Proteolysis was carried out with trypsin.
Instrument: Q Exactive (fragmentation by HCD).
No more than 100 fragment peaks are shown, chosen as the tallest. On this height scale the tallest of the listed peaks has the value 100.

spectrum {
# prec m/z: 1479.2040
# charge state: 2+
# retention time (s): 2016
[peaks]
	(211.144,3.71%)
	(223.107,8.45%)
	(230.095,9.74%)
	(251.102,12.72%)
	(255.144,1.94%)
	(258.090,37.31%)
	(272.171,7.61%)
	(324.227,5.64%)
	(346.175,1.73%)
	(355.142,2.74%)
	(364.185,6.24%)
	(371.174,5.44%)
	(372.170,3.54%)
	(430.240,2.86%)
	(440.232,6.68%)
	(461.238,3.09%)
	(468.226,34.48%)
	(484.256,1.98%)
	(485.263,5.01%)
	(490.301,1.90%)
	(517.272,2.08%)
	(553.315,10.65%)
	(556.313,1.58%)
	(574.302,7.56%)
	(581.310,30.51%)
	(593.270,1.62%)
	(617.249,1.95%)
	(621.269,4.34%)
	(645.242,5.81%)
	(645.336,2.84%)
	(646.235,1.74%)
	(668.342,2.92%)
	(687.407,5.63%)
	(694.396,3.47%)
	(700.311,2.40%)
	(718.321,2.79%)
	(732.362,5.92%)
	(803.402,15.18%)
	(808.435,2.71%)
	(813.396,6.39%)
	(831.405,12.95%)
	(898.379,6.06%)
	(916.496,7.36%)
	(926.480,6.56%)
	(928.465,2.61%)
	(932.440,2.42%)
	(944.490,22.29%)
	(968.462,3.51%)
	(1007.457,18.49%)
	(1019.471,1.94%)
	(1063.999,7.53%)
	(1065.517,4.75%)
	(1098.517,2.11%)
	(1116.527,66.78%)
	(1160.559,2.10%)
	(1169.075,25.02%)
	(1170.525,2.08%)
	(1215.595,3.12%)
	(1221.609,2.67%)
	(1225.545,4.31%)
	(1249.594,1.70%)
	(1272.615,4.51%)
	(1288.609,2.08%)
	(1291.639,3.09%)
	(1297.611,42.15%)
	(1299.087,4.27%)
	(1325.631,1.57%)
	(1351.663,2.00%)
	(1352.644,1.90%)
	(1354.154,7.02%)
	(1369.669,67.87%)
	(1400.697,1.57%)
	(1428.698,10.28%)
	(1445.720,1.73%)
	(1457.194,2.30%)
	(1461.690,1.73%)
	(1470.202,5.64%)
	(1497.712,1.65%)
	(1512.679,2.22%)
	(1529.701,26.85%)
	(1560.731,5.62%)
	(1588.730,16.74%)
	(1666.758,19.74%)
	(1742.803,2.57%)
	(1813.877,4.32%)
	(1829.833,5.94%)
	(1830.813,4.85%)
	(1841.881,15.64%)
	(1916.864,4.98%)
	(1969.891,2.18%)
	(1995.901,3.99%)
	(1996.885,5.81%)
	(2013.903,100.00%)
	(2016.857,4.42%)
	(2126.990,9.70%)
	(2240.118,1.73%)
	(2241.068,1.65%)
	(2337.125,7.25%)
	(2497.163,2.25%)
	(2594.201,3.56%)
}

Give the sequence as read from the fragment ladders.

Converting the precursor at m/z 1479.2040 (2+) to neutral mass gives 2956.393 Da.

y series (read from the C-terminus; start 19.018, water plus a proton):
y2 272.171: +253.153 = tentatively P + R, order unknown
y4 430.240: +158.069 = tentatively A + S, or G + T, order unknown
y5 517.272: +87.032 = S
y(n) 645.336: +128.064 = tentatively Q, or A + G, order unknown
y(n) 732.362: +87.026 = S
y(n) 803.402: +71.040 = A
y(n) 932.440: +129.038 = E
y(n) 1019.471: +87.031 = S
y(n) 1116.527: +97.056 = P
y(n) 1215.595: +99.068 = V
y(n) 1272.615: +57.020 = G
y(n) 1369.669: +97.054 = P
y(n) 1529.701: +160.032 = C(+57.02)
y(n) 1666.758: +137.057 = H
y(n) 1829.833: +163.075 = Y
y(n) 1916.864: +87.031 = S
y(n) 2013.903: +97.039 = P
y(n) 2126.990: +113.087 = L/I
y(n) 2337.125: +210.135 = tentatively L/I + P, order unknown
y(n) 2497.163: +160.038 = C(+57.02)
y(n) 2594.201: +97.038 = P
Final y -> MH+: 363.20 = residues not identified by this step

The b ladder begins at 1.007 (a proton) and is read from the N-terminus:
b2 251.102: +250.095 = tentatively S + Y, order unknown
b3 364.185: +113.083 = L/I
b4 461.238: +97.053 = P
b5 621.269: +160.031 = C(+57.02)
b6 718.321: +97.052 = P
b7 831.405: +113.084 = L/I
b8 944.490: +113.085 = L/I
b(n) 1291.639: +347.149 = residues not identified by this step
b(n) 1428.698: +137.059 = H
b(n) 1588.730: +160.032 = C(+57.02)
b(n) 1742.803: +154.073 = tentatively G + P, order unknown
b(n) 1841.881: +99.078 = V

What the steps support is [gap 250.095]LPC(cam)PLLPSYHC(cam)PGVPSEAS[gap 128.064]S[gap 158.069][gap 253.153]; they leave the rest open. Each L may be isoleucine.

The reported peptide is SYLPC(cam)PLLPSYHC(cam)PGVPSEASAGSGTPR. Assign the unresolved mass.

SY accounts for the 250.095 gap (calc. 250.095).
AG accounts for the 128.064 gap (calc. 128.059).
GT accounts for the 158.069 gap (calc. 158.069).
PR accounts for the 253.153 gap (calc. 253.154).
Total: 2956.385 Da calculated, 2956.393 Da from the precursor.

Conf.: 99%
Fragment annotation:
mz,ion
211.14,int(LP)
223.11,a2
230.10,int(PC(cam)-CO)
251.10,b2
255.14,y2-NH3
258.09,int(PC(cam))
272.17,y2
324.23,int(PLL)
346.18,b3-H2O
355.14,int(PC(cam)P)
364.19,b3
371.17,int(LPC(cam))
430.24,y4
461.24,b4
468.23,int(LPC(cam)P)
484.26,int(C(cam)PLL)
517.27,y5
581.31,int(PC(cam)PLL)
593.27,a5
621.27,b5
645.24,int(PSYHC(cam))
645.34,y7
700.31,b6-H2O
718.32,b6
732.36,y8
803.40,y9
813.40,b7-H2O
831.41,b7
916.50,a8
926.48,b8-H2O
932.44,y10
944.49,b8
1007.46,y20²⁺
1019.47,y11
1064.00,y21²⁺
1098.52,y12-H2O
1116.53,y12
1160.56,y23-NH3²⁺
1169.08,y23²⁺
1215.60,y13
1272.62,y14
1288.61,y25-H2O²⁺
1291.64,b11
1297.61,y25²⁺
1351.66,y15-H2O
1352.64,y15-NH3
1354.15,y26²⁺
1369.67,y15
1400.70,a12
1428.70,b12
1470.20,precursor-H2O²⁺
1512.68,y16-NH3
1529.70,y16
1560.73,a13
1588.73,b13
1666.76,y17
1742.80,b15
1813.88,a16
1829.83,y18
1841.88,b16
1916.86,y19
1995.90,y20-H2O
1996.89,y20-NH3
2013.90,y20
2126.99,y21
2337.13,y23
2497.16,y24
2594.20,y25